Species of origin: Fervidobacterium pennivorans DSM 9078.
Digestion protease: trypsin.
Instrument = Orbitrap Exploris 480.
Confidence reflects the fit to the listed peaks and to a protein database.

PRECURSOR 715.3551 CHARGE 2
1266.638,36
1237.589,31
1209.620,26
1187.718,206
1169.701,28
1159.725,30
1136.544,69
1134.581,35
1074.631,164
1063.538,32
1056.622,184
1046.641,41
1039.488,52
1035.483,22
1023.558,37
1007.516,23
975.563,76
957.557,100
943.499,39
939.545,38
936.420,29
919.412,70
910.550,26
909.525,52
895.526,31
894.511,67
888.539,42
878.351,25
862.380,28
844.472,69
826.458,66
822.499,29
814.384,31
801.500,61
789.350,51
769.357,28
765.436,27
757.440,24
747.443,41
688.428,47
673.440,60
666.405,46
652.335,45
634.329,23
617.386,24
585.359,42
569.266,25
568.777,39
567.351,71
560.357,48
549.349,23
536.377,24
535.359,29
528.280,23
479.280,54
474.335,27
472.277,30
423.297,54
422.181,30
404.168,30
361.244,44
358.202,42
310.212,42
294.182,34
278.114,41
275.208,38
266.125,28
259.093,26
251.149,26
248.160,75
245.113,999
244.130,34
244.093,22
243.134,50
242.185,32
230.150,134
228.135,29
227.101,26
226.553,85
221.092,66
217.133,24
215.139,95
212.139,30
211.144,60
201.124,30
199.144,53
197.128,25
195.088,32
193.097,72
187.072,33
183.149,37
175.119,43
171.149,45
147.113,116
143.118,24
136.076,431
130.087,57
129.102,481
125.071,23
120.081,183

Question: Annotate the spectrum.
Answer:
y(1) +K	147.113
y(2) +T	248.160
y(3) +I	361.244
y(6) +C[+57.0215]LI	747.443
y(7) +F	894.511
y(8) +E	1023.558
y(10) +GE	1209.620
y(11) +G	1266.638
b(2) +YG	221.092
b(3) +G	278.114
y(1)-H2O	129.102
y(1)-NH3	130.087
y(2)-H2O	230.150
y(9)-H2O	1134.581
a(2)	193.097
int GGE	244.093
Imm-F	120.081
Imm-Y	136.076

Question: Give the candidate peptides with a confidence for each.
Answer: YGGEEFC[+57.0215]LIITK (confidence 99%)